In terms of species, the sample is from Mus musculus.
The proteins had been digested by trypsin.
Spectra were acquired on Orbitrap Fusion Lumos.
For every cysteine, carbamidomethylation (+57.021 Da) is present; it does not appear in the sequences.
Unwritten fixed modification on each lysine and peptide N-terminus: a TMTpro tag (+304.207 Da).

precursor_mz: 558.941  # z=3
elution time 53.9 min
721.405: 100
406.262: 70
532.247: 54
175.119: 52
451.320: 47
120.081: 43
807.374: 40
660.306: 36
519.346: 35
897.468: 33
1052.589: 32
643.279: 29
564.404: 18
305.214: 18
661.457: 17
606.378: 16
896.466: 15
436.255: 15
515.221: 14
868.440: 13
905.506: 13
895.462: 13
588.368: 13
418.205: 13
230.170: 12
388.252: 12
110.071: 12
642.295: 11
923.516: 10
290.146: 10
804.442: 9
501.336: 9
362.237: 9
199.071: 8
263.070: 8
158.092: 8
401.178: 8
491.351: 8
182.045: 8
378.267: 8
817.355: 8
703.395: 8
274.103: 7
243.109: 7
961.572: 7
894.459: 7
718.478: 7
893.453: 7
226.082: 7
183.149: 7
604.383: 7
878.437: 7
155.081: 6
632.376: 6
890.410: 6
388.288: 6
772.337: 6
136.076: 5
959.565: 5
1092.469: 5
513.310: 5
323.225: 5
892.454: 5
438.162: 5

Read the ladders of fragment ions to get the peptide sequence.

The precursor's neutral mass is 1673.801 Da, given m/z 558.941 and charge 3+.

y ladder, read from the C-terminal end, beginning with water plus a proton (19.018):
y1 175.119: +156.101 = R
y2 290.146: +115.027 = D
y3 418.205: +128.059 = Q
y4 532.247: +114.042 = N
y5 660.306: +128.059 = Q
y6 807.374: +147.068 = F
Final y -> MH+: 867.43 = an unread stretch

b series read N-terminus first; origin at a proton (1.007):
b1 406.262: +405.255 = T with the terminal +304.21
b2 519.346: +113.084 = L/I
b3 606.378: +87.032 = S
b4 721.405: +115.027 = D
b5 868.440: +147.035 = M(+15.99)

TISDM(+15.99)FQNQDR matches; calculated mass 1673.800 Da. The mass differences alone cannot distinguish L from I.

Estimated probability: 0.99
Peaks accounted for:
mz,ion
721.41,b4
406.26,b1
532.25,y4
175.12,y1
120.08,imm F
807.37,y6
660.31,y5
519.35,b2
643.28,y5-NH3
305.21,tag ion
606.38,b3
515.22,y4-NH3
868.44,b5
588.37,b3-H2O
418.21,y3
642.30,y5-H2O
290.15,y2
804.44,b5-CH4SO
501.34,b2-H2O
263.07,DM(+15.99) internal
158.09,y1-NH3
401.18,y3-NH3
491.35,a2
378.27,a1
703.40,b4-H2O
243.11,QN internal
890.41,y7-CH4SO
1092.47,y9-CH4SO